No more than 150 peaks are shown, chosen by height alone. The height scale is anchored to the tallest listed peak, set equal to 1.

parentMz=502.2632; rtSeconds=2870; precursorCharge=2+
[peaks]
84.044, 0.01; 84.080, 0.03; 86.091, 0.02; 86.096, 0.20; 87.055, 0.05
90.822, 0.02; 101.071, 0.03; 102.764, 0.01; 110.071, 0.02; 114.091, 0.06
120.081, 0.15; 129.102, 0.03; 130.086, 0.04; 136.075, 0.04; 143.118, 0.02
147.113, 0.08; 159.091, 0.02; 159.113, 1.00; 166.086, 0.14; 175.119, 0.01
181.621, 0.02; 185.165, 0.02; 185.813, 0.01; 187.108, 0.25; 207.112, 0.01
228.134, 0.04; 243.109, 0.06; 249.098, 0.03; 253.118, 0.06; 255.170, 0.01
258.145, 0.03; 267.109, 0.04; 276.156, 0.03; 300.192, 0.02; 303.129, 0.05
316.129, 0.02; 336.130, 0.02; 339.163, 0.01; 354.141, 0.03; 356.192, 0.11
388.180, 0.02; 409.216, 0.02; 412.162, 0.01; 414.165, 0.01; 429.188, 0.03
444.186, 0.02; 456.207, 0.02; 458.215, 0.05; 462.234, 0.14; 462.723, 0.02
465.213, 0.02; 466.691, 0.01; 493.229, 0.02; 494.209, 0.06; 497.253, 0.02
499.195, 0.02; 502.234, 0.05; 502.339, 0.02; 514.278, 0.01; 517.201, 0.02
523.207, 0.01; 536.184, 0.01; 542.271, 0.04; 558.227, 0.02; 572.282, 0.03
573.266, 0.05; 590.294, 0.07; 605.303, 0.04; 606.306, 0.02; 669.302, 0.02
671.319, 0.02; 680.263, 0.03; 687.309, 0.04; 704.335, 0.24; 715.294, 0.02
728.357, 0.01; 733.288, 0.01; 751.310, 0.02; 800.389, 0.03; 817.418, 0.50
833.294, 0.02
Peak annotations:
147.113  y1
276.156  y2
462.234  y3
590.294  y4
704.335  y5
817.418  y6
409.216  y6++
187.108  b2
300.192  b3
129.102  y1-H2O
130.086  y1-NH3
258.145  y2-H2O
572.282  y4-H2O
573.266  y4-NH3
687.309  y5-NH3
800.389  y6-NH3
159.113  a2
228.134  int(LN)
243.109  int(NQ)
316.129  int(WE)
356.192  int(LNQ)
429.188  int(NQW)
444.186  int(QWE)
542.271  int(LNQW)
558.227  int(NQWE)
84.044  immonium E-H2O
84.080  immonium K-NH3
86.096  immonium L/I
87.055  immonium N
101.071  immonium Q
159.091  immonium W
Possible identities:
1. SVLNQWEK (99%)
Modified residues: none
Monoisotopic mass: 1002.5134 Da
Precursor error: -1.6 ppm
Intensity explained: 70%
Precursor neutral mass: 1002.512 Da

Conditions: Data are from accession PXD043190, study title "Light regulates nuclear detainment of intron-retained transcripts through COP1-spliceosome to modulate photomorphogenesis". organism=Arabidopsis thaliana. Recorded for this sample: genotype: DCS2 overexpression (YFP tag); treatment: immunoprecipitation bait DCS2 (YFP tag). Cleaved with trypsin. The spectra come from Orbitrap Fusion, and fragmentation was by HCD.